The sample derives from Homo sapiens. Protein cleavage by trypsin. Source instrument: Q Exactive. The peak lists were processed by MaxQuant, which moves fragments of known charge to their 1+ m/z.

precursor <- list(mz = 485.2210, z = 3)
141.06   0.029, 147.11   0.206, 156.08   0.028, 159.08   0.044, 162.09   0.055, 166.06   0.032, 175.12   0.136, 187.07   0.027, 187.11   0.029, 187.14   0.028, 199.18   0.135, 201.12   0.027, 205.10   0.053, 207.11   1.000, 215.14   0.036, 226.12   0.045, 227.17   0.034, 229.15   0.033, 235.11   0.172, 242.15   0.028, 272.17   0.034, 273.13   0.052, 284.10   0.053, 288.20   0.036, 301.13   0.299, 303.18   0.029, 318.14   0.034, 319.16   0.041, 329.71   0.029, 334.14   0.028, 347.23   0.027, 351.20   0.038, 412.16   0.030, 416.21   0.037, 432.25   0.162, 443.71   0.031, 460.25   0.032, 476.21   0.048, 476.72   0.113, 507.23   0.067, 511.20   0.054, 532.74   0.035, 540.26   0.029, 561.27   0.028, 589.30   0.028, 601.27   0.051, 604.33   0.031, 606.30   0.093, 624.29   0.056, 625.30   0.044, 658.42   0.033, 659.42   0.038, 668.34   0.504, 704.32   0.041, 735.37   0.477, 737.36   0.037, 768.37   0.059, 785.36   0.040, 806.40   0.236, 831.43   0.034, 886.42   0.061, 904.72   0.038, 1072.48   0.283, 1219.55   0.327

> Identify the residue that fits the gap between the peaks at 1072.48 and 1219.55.
A gap of 147.07 fits phenylalanine (F), residue mass 147.07.

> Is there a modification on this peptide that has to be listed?
No, none.

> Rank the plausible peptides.
SFFGETSHNYHK
Confidence in the match: confident
Next best: none in contention

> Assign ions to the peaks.
147.11 (y1 +K); 561.27 (y4 +NYH); 785.36 (y6 +SH); 886.42 (y7 +T); 443.71 (y7^2); 1072.48 (y9 +GE); 1219.55 (y10 +F); 235.11 (b2 +SF); 601.27 (y10-H2O^2); 207.11 (a2); 334.14 (internal FGE)

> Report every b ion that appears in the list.
b2.